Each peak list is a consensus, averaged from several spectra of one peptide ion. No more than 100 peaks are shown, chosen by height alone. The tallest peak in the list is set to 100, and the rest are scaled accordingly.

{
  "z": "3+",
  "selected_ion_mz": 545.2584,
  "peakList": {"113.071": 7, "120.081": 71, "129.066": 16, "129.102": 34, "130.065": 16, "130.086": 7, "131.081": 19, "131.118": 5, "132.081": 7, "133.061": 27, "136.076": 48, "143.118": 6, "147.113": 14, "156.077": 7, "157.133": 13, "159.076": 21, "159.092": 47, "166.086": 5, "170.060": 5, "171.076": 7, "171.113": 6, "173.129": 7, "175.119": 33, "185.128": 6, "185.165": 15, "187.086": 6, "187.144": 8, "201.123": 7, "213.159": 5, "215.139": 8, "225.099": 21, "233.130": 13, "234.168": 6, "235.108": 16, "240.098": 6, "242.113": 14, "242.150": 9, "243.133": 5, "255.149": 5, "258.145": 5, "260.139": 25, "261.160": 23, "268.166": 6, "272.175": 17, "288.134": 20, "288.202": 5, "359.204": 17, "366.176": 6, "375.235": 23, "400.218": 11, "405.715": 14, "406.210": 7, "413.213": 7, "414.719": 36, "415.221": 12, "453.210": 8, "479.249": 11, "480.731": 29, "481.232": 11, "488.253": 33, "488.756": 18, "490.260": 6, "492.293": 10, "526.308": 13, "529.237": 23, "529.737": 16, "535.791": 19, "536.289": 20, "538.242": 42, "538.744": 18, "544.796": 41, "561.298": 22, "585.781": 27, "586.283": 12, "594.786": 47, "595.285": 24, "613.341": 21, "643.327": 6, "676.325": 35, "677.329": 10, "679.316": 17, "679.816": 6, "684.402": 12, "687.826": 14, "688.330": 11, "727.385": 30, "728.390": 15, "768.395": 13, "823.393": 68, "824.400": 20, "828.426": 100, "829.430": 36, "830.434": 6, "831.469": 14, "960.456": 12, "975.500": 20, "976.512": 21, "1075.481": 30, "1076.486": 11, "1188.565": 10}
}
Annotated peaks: 120.081 -> imm(F), 131.081 -> a2, 159.076 -> b2, 159.092 -> imm(W), 175.119 -> y1, 242.113 -> b3-H2O, 288.202 -> y2, 366.176 -> internal LN[+0.9840]H, 375.235 -> y3, 480.731 -> y8²⁺, 481.232 -> y8²⁺ isotope, 488.253 -> internal STWL, 490.260 -> y4, 529.237 -> y9-H2O²⁺, 529.737 -> y9-H2O²⁺ isotope, 538.242 -> y9²⁺, 538.744 -> y9²⁺ isotope, 561.298 -> y5, 585.781 -> y10-H2O²⁺, 586.283 -> y10-H2O²⁺ isotope, 594.786 -> y10²⁺, 595.285 -> y10²⁺ isotope, 676.325 -> y6, 677.329 -> y6 isotope, 679.316 -> y11-NH3²⁺, 679.816 -> y11-NH3²⁺ isotope, 687.826 -> y11²⁺, 688.330 -> y11²⁺ isotope, 823.393 -> y7, 824.400 -> y7 isotope, 960.456 -> y8, 1075.481 -> y9, 1076.486 -> y9 isotope, 1188.565 -> y10
Possible peptides: {"ASTWLN[+0.9840]HFDADSLR": "99%"}
Monoisotopic mass: 1632.7532 Da | Matched intensity: 44% | Bonds covered: 12 of 13 | Protein match: Methionine--tRNA ligase (metG, P00959) | Residues: 344-357 | Stretches of unproven order: A1-S2

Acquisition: Species of origin: Escherichia coli. Fragmentation type: HCD.